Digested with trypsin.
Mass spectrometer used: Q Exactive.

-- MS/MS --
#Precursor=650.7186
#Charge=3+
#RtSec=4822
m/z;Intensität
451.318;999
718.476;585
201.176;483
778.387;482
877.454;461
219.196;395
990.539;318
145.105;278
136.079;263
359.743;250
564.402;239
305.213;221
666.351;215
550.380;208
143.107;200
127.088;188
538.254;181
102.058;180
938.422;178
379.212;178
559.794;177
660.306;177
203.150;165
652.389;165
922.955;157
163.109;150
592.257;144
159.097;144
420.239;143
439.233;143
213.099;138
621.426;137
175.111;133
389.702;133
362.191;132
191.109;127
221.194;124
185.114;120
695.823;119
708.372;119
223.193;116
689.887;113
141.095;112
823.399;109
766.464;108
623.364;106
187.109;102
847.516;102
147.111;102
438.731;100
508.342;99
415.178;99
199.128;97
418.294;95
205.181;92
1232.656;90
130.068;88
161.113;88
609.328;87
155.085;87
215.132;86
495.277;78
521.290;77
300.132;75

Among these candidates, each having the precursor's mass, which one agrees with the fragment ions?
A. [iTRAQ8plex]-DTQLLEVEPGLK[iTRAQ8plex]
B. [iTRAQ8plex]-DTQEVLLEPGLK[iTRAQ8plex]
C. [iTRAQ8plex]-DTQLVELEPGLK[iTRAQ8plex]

Option B.

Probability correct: 99%
Peak labels: intact tag 305.213; y4^2 359.743; b1 420.239; y1 451.318; b2 521.290; y2 564.402; y3 621.426; y4 718.476; b4 778.387; y5 847.516; b5 877.454; b6 990.539; b8 1232.656